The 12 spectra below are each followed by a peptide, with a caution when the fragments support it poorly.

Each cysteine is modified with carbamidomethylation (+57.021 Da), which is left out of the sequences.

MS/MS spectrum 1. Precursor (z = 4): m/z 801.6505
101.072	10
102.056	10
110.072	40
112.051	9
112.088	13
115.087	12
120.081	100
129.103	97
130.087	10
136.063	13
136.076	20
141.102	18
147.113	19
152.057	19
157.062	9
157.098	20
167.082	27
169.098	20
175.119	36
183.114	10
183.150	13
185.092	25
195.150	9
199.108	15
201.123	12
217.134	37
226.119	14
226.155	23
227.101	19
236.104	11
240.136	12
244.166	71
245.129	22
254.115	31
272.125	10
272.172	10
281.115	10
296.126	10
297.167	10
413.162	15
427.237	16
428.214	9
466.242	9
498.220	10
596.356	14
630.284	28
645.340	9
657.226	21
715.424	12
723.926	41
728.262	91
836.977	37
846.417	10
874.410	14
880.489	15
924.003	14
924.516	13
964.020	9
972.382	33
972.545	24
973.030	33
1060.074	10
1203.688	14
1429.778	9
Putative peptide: no peptide assigned

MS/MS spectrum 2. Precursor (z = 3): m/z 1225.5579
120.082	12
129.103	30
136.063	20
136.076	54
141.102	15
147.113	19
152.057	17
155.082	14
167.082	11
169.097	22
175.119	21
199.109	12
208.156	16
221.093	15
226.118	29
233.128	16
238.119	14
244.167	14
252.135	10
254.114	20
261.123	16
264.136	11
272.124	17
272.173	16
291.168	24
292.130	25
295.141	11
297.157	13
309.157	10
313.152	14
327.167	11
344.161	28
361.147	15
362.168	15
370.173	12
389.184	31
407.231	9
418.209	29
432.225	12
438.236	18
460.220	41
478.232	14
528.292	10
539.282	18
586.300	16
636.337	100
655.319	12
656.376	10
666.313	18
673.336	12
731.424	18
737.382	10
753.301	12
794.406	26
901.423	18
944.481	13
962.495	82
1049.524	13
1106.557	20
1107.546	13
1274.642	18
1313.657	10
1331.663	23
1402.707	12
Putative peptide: unassigned

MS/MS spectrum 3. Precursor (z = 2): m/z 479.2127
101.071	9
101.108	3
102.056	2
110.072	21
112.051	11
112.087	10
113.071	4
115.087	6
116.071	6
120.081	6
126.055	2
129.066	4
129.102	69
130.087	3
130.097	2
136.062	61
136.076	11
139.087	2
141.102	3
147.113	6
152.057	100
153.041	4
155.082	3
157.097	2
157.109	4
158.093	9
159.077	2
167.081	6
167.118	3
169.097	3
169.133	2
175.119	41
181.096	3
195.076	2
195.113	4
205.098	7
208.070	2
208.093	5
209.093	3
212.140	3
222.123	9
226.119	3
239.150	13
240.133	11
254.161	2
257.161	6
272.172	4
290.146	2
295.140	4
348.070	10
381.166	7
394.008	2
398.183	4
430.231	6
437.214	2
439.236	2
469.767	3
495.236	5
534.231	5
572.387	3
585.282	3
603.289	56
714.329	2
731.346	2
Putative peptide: KQPS[Phospho]FDR
Confidence: 99%
Competing matches: nothing close
Chemical formula: C38H61N12O15P
Monoisotopic mass: 956.4117 Da
Precursor mass error: -0.9 ppm
Order not shown by the fragments: K1-Q2, P3-S4
Assignments: immonium Q = 101.071, a(1) = 101.108, immonium R-NH3 = 112.087, immonium F = 120.081, y(1)-H2O = 157.109, y(1)-NH3 = 158.093, y(1) = 175.119, b(2)-H2O = 239.150, b(2)-NH3 = 240.133, b(2) = 257.161, y(2) = 290.146, precursor-H3PO4++ = 430.231, y(3) = 437.214, y(5)-H3PO4 = 603.289, y(6)-H3PO4 = 731.346

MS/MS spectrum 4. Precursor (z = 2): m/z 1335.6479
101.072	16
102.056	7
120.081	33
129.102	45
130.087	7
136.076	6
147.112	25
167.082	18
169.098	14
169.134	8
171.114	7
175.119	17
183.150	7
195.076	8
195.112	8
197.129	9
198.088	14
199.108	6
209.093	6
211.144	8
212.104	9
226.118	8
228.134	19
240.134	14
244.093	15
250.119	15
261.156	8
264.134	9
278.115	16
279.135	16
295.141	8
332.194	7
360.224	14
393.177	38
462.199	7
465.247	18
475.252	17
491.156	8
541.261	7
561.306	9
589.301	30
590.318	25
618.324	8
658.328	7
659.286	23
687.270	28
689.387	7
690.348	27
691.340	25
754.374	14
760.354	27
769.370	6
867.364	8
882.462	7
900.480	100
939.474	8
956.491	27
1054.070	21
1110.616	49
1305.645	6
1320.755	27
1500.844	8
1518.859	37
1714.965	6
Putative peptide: GLQS[Phospho]PPES[Phospho]PVPTPLPLPLSQDNVK
Confidence: 99%
Competing matches: nothing close
Chemical formula: C113H186N28O42P2
Monoisotopic mass: 2669.2755 Da
Precursor mass error: +2.2 ppm
Order not shown by the fragments: G1-L2, Q3-S8, P9-V10, P11-T12, P13-L14, P15-L16, P17-L18, S19-Q20, N22-V23
Assignments: immonium Q = 101.072, immonium E = 102.056, y(1)-H2O = 129.102, y(1)-NH3 = 130.087, y(1) = 147.112, b(2) = 171.114, y(3) = 360.224, b(5)-H3PO4 = 465.247, y(4) = 475.252, int S[Phospho]PPE = 491.156, int PLSQD = 541.261, int PPES[Phospho]PV = 687.270, y(6) = 690.348, b(7)-H3PO4 = 691.340, y(8)-H2O = 882.462, y(8) = 900.480, y(20)-H3PO4++ = 1054.070, y(10) = 1110.616, y(12) = 1320.755, y(14)-H2O = 1500.844, y(14) = 1518.859, y(16) = 1714.965

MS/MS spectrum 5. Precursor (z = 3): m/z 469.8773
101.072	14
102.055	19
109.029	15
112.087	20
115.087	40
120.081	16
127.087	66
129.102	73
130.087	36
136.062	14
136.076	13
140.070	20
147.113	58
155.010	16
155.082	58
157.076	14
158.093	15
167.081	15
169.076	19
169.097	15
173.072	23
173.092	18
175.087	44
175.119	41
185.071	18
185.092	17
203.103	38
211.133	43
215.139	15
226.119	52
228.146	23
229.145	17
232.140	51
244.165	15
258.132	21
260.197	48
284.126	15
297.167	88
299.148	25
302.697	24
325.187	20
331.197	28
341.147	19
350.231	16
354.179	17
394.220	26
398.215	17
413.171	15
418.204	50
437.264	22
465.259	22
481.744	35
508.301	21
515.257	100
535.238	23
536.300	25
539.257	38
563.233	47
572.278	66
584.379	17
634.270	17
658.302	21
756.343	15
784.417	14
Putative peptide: unknown

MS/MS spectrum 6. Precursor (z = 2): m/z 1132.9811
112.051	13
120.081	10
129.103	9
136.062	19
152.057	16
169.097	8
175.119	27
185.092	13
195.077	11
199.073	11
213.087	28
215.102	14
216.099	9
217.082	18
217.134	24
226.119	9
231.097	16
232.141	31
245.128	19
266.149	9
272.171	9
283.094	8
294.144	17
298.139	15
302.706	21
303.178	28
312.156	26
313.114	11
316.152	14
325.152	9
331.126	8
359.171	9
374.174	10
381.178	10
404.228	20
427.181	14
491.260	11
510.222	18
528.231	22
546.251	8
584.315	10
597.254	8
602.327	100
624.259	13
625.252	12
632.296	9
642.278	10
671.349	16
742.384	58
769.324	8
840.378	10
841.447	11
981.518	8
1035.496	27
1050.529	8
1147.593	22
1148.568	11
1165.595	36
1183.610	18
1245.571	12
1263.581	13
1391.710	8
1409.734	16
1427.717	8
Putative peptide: ETVDTNPFPS[Phospho]SAVAS[Phospho]PTTAGR
Confidence: 45%
Competing matches: ETVDTNPFPSS[Phospho]AVAS[Phospho]PTTAGR - 40%; ETVDT[Phospho]NPFPSSAVAS[Phospho]PTTAGR - 5%
Positional isomers that this scan does not fully resolve.
Assignments, taking the likeliest candidate: immonium F = 120.081, y(1) = 175.119, int DT-H2O = 199.073, b(2)-H2O = 213.087, int VD = 215.102, int TN = 216.099, int DT = 217.082, int PF-CO = 217.134, b(2) = 231.097, y(2) = 232.141, int PF = 245.128, int TVD-H2O = 298.139, y(3) = 303.178, b(3)-H2O = 312.156, int DTN-H2O = 313.114, int TVD = 316.152, int DTN = 331.126, int NPF = 359.171, y(4) = 404.228, b(4)-H2O = 427.181, b(5)-H2O = 528.231, b(5) = 546.251, y(6)-H2O = 584.315, y(6) = 602.327, y(13)-H3PO4++ = 632.296, b(6)-H2O = 642.278, y(7)-H3PO4 = 671.349, y(8)-H3PO4 = 742.384, y(7) = 769.324, y(9)-H3PO4 = 841.447, y(13)-H3PO4 = 1263.581

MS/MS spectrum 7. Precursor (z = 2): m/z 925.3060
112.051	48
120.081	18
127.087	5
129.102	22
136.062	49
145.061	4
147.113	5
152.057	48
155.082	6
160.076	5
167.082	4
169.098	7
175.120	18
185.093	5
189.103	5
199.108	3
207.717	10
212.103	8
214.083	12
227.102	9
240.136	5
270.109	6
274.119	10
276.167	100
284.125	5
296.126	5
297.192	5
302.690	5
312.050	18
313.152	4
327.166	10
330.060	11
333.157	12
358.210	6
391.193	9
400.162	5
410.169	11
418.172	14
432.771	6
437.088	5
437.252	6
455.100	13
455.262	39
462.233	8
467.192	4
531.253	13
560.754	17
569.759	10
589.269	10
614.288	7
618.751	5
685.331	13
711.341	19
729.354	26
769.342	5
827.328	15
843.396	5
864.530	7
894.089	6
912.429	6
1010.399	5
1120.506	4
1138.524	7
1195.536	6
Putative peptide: SGS[Phospho]FGPES[Phospho]NPTS[Phospho]ADTR
Confidence: 75%
Competing matches: S[Phospho]GSFGPES[Phospho]NPTS[Phospho]ADTR - 20%
Positional isomers that this scan does not fully resolve.
Assignments, taking the likeliest candidate: immonium F = 120.081, b(2) = 145.061, y(1) = 175.120, b(3)-H3PO4 = 214.083, y(2) = 276.167, int GPE = 284.125, int NPT = 313.152, y(3) = 391.193, b(5)-H3PO4 = 418.172, y(4) = 462.233, y(5)-H3PO4 = 531.253, y(11)-H3PO4++ = 618.751, y(7)-H3PO4 = 729.354, y(7) = 827.328, y(8)-H3PO4 = 843.396, y(9)-H3PO4 = 1010.399

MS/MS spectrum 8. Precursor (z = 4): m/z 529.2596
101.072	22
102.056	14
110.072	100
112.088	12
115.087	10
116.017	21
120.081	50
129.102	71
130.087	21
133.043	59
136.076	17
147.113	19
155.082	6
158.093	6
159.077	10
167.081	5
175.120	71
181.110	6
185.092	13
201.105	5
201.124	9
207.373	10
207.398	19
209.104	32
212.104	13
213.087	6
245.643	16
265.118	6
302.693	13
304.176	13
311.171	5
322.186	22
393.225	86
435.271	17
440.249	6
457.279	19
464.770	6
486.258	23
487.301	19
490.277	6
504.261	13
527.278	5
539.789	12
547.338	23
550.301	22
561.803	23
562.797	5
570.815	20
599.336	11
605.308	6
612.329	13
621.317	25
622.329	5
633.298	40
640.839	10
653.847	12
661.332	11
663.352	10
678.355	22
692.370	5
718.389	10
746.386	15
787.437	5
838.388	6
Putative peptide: HALAPMATT[Phospho]PDRPTSPSKR
Confidence: 90%
Competing matches: HALAPMATTPDRPTS[Phospho]PSKR - 5%
Positional isomers that this scan does not fully resolve.
Chemical formula: C86H145N28O30PS
Monoisotopic mass: 2113.0140 Da
Precursor mass error: -2.2 ppm
Order not shown by the fragments: H1-A2, A7-T9, P10-D11, R12-S15, P16-K18
Assignments, taking the likeliest candidate: immonium H = 110.072, immonium R-NH3 = 112.088, y(1)-NH3 = 158.093, y(1) = 175.120, a(2) = 181.110, b(2) = 209.104, b(5)++ = 245.643, b(3)-H2O = 304.176, b(3) = 322.186, b(4) = 393.225, y(8)++ = 464.770, y(4) = 487.301, b(5) = 490.277, y(10)-H2O++ = 561.803, y(10)++ = 570.815, y(11)-H3PO4++ = 612.329, b(6) = 621.317, b(6) isotope = 622.329

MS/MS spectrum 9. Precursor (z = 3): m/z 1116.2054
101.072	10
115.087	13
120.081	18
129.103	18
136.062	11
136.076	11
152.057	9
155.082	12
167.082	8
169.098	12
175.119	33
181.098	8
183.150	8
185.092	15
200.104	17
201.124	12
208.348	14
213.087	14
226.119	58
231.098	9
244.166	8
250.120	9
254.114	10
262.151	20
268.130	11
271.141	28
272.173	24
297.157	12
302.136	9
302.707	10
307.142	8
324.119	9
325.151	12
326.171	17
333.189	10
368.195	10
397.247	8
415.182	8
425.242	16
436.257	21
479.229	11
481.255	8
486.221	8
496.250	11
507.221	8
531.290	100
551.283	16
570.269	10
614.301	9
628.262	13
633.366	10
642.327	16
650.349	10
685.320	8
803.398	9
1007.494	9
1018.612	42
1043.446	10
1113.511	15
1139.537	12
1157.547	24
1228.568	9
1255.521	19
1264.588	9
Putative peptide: no confident match

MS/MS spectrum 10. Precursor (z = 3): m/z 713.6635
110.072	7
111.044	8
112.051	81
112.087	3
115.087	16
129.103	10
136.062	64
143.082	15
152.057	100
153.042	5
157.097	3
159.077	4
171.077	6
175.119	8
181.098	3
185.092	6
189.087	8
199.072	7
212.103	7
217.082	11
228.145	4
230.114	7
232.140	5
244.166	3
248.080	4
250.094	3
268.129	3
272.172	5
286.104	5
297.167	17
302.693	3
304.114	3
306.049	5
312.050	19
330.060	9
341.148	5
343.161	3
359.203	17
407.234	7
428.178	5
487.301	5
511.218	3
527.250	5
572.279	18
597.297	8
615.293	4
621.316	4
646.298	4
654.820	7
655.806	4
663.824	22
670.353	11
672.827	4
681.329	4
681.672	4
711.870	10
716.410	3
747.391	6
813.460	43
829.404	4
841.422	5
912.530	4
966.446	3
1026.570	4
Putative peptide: unassigned

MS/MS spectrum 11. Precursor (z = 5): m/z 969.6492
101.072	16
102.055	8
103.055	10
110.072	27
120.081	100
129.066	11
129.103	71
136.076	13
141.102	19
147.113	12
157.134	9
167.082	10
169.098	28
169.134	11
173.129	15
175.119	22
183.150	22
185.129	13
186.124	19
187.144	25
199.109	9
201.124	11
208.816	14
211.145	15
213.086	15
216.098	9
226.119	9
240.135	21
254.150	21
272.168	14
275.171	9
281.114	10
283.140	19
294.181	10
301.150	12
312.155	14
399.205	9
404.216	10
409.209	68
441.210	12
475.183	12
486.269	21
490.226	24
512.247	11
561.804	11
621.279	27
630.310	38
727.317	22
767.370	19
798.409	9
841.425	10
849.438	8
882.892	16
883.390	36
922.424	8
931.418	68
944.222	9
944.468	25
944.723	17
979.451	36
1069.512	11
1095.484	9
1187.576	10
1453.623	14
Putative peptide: none found

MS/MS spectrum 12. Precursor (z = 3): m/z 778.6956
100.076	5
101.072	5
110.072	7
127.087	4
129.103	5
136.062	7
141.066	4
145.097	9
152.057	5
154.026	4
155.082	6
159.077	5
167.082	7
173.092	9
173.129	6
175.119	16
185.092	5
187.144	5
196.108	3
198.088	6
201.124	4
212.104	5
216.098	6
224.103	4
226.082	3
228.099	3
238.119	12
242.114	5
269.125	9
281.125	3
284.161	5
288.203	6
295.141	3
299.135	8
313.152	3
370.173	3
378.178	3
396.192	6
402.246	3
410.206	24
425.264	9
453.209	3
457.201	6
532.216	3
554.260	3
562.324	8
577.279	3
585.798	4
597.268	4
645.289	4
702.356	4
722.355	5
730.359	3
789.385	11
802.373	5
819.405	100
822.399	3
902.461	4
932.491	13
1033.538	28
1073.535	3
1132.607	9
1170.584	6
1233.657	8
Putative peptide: not identified

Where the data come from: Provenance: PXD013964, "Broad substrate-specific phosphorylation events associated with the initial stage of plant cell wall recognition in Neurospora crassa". The biological source of the sample is Neurospora crassa. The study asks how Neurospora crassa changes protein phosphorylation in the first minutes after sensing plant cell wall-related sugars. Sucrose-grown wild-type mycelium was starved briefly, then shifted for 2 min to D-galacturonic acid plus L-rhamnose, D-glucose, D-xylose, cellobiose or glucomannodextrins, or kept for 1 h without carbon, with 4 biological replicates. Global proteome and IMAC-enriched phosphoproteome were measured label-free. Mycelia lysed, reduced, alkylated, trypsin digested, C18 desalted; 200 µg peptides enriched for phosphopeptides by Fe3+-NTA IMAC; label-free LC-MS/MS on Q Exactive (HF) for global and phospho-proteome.